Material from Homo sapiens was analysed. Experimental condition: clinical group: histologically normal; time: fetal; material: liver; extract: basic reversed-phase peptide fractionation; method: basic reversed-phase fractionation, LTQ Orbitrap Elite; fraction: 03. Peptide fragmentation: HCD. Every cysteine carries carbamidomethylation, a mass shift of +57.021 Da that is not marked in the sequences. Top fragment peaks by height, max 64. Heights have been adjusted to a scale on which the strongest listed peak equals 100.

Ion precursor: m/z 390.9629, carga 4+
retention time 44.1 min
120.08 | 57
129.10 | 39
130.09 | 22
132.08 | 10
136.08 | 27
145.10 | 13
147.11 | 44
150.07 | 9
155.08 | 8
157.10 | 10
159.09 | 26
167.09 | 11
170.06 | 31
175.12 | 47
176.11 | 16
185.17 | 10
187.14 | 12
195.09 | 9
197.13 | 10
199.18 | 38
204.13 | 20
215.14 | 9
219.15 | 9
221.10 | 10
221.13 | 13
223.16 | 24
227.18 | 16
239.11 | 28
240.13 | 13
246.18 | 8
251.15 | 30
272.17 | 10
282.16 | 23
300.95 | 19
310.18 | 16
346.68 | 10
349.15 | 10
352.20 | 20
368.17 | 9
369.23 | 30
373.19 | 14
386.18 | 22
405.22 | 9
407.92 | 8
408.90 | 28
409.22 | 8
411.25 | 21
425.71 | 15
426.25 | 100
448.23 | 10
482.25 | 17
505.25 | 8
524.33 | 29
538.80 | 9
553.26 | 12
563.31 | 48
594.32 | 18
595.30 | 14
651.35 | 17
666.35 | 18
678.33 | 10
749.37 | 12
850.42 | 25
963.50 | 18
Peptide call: VFTHLLTADHGPPR
Posterior probability: 99%
Modifications: none | Elemental formula: C71H109N21O19 | Precursor error: +1.0 ppm | Matched intensity: 39% | Bond coverage: 11 of 13 | Protein: UPF0598 protein C8orf82 (C8orf82, Q6P1X6) | Protein positions: 113-126
Fragment annotation: imm(F) = 120.08 | y1 = 175.12 | a2 = 219.15 | y2 = 272.17 | y5 2+ = 282.16 | y3-NH3 = 352.20 | int(FTH-H2O) = 368.17 | y3 = 369.23 | int(FTH) = 386.18 | y11 3+ = 405.22 | y4-NH3 = 409.22 | y8 2+ = 425.71 | y4 = 426.25 | y9 2+ = 482.25 | y10 2+ = 538.80 | y5 = 563.31 | y6 = 678.33 | y7 = 749.37 | y8 = 850.42 | y9 = 963.50